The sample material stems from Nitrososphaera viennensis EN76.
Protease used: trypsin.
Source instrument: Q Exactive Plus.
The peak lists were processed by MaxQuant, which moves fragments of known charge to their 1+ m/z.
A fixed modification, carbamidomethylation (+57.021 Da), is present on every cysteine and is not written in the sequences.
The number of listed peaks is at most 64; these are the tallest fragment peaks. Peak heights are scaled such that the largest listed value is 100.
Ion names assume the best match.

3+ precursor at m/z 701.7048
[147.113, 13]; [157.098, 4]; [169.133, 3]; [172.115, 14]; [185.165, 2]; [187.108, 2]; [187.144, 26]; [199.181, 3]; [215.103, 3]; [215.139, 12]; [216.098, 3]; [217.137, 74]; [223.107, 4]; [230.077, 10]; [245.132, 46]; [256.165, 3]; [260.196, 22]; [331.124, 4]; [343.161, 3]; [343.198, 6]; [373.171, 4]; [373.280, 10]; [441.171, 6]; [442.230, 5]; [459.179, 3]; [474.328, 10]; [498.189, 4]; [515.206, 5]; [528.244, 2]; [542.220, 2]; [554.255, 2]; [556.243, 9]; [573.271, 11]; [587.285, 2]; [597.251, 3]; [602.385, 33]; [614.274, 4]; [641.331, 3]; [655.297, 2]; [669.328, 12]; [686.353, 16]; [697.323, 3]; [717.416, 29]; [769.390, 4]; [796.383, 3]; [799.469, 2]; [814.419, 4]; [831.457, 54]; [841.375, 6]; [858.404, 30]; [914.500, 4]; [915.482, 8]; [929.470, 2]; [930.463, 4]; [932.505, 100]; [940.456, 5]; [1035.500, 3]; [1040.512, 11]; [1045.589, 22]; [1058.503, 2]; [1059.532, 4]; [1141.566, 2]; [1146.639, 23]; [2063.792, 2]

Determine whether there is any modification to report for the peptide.
Negative.

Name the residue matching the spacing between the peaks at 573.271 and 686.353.
The step is 113.082; leucine or isoleucine (L/I) has residue mass 113.084 and matches it.

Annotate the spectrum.
147.113 → y1 +K
260.196 → y2 +L
373.280 → y3 +I
187.144 → y3(2+)
474.328 → y4 +T
602.385 → y6 +GA
717.416 → y7 +D
831.457 → y8 +N
932.505 → y9 +T
1045.589 → y10 +I
1146.639 → y11 +T
245.132 → b2 +ML
573.271 → b5 +VDN
686.353 → b6 +L
858.404 → b8 +GD
914.500 → y9-H2O
915.482 → y9-NH3
556.243 → b5-NH3
669.328 → b6-NH3
841.375 → b8-NH3
1040.512 → b10-H2O
217.137 → a2
187.108 → VD-CO internal
215.103 → VD internal
215.139 → TI internal
216.098 → TN internal
230.077 → DN internal
331.124 → TND internal
343.161 → DNL internal
343.198 → GATI internal
373.171 → GDVT internal
442.230 → LVDN internal

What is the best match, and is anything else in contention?
MLVDNLGDVTITNDGATILK
Estimated confidence: almost certain, 99%

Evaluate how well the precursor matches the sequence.
With a calculated m/z of 701.7049, the error comes to -0.2 ppm.

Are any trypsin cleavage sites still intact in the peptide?
Missed cleavages: none.

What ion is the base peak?
mz=932.505; ion=y9; description=the last 9 residues (TNDGATILK), charge 1+

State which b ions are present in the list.
b2, b5, b6 and b8.